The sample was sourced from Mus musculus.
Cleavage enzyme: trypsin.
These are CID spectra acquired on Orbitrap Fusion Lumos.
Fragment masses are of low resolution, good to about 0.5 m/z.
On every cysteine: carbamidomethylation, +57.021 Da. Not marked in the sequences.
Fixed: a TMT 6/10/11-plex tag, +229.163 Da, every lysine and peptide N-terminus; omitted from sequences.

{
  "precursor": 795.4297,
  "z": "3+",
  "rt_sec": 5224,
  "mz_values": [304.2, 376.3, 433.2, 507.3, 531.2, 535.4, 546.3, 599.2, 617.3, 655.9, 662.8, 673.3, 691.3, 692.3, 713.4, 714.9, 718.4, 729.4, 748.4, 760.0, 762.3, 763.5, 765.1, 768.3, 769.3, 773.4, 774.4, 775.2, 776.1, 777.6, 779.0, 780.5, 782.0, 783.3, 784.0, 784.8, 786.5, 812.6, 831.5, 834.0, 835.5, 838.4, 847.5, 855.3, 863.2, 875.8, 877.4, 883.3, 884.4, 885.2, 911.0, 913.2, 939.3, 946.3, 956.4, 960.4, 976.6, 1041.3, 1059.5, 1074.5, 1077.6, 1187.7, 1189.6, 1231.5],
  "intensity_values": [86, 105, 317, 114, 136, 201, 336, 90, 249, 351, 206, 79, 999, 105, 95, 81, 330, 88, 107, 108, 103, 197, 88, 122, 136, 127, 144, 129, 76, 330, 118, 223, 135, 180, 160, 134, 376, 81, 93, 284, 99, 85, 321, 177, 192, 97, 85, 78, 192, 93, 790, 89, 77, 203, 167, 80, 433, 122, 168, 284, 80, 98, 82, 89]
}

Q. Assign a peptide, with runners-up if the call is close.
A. M[Oxidation]AGSVPPALQLQDLTALEER - 99%

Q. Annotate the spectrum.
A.
ion	m/z
b5	691.3
b16-H2O^2	911.0
b17^2	976.6
b11^2	655.9
y4	546.3
b13^2	777.6
y6	718.4
y15^2	847.5
y3	433.2
y9	1074.5
b14^2	834.0
y5	617.3
b15^2	884.4
b8	956.4
b18^2	1041.3
b13-H2O^2	768.3
b5 13C	692.3
y10	1187.7
y7	831.5
y5-H2O or b10^2	599.2
y2	304.2
y12^2	714.9
b5-H2O	673.3

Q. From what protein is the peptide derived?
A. Aspartate dehydrogenase domain-containing protein (Aspdh, Q9DCQ2), residues 51 to 70.

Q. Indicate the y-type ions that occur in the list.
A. y2, y3, y4, y5, y6, y7, y9, y10, y12 and y15.

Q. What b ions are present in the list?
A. b5, b8, b11, b13, b14, b15, b17 and b18.